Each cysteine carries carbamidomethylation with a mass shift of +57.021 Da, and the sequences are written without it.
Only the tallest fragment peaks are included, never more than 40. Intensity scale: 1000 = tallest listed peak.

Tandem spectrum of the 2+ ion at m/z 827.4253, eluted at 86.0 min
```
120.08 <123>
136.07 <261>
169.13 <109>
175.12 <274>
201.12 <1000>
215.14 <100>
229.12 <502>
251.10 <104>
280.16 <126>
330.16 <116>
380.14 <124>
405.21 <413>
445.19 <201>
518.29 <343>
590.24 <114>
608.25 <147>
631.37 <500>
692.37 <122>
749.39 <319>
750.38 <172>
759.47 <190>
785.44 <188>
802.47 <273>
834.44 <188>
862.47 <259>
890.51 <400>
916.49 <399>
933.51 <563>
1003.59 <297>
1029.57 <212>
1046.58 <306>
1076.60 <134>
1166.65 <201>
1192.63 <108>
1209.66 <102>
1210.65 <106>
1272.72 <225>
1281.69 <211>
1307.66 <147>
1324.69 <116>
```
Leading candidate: DLTDYLMK[+43.0058]ILTER - 90%
Mods: carbamylation on K8
Molecular formula: C72H120N18O24S
Monoisotopic mass: 1652.8444 Da
Explained intensity: 66%
Backbone bonds with an ion: 10 of 12
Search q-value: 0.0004
Observed mass: 1652.836 Da
Ions assigned:
136.07	immonium Y
175.12	y1
201.12	a2
215.14	int(LT)
229.12	b2
330.16	b3
380.14	int(TDY)
405.21	y3
445.19	b4
518.29	y4
590.24	b5-H2O
608.25	b5
631.37	y5
785.44	y6-NH3
802.47	y6
916.49	y7-NH3
933.51	y7
1029.57	y8-NH3
1046.58	y8
1192.63	y9-NH3
1209.66	y9
1307.66	y10-NH3
1324.69	y10

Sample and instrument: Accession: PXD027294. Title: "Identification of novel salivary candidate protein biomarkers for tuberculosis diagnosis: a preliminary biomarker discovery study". Organism: Homo sapiens. Peptides were generated by digestion with trypsin. MS/MS on Q Exactive, fragmentation by HCD.